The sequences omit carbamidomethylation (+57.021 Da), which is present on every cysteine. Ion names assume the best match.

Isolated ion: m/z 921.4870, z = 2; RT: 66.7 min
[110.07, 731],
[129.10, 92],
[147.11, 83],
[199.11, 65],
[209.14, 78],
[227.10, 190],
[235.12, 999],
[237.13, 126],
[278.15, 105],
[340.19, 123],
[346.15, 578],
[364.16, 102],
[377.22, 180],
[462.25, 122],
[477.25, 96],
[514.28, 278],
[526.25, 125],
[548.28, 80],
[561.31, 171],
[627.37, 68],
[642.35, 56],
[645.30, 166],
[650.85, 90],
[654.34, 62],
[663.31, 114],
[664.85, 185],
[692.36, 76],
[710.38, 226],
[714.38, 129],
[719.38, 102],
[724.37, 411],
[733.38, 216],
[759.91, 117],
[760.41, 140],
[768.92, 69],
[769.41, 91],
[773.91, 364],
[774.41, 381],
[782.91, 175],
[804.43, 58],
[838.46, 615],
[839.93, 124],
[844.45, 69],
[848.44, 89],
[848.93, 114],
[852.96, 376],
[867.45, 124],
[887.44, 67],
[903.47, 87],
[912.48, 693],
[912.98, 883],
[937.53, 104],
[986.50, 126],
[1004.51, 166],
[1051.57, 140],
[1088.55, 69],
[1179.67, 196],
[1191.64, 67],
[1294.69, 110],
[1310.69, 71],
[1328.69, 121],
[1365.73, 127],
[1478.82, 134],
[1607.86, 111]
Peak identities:
147.11	y1
278.15	y2
377.22	y3
514.28	y4
627.37	y5
838.46	y7
937.53	y8
1051.57	y9
1179.67	y10
1294.69	y11
1365.73	y12
1478.82	y13
1607.86	y14
804.43	y14²⁺
852.96	y15²⁺
235.12	b2
364.16	b3
477.25	b4
548.28	b5
663.31	b6
1004.51	b9
1328.69	b12
664.85	b12²⁺
733.38	b13²⁺
782.91	b14²⁺
848.44	b15²⁺
129.10	y1-H2O
724.37	y6-NH3
844.45	y15-NH3²⁺
346.15	b3-H2O
645.30	b6-H2O
887.44	b8-H2O
986.50	b9-H2O
1310.69	b12-H2O
773.91	b14-H2O²⁺
839.93	b15-NH3²⁺
912.48	precursor-H2O²⁺
912.98	precursor-NH3²⁺
199.11	PE-CO internal
209.14	HV-CO internal
227.10	PE internal
237.13	HV internal
340.19	PEL internal
462.25	PNLH internal
526.25	PELAD internal
561.31	PNLHV internal
654.34	PELADK internal
692.36	PNLHVM internal
110.07	immonium H
774.41	b14-H2O²⁺ iso1
848.93	b15²⁺ iso1
Possible identities: {"HPELADKNVPNLHVMK": "99%"}
Chemical formula: C81H132N24O23S; Error: -1.3 ppm; Explained intensity: 89%; Bonds covered: 14 of 15; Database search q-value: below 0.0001; Measured neutral mass: 1840.959 Da; Order taken from the database: P10-N11

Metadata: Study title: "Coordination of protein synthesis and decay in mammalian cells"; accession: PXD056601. The analysed material came from Mus musculus. Proteolysis: trypsin. Tandem mass spectra were obtained on Orbitrap Exploris 480 by means of HCD fragmentation.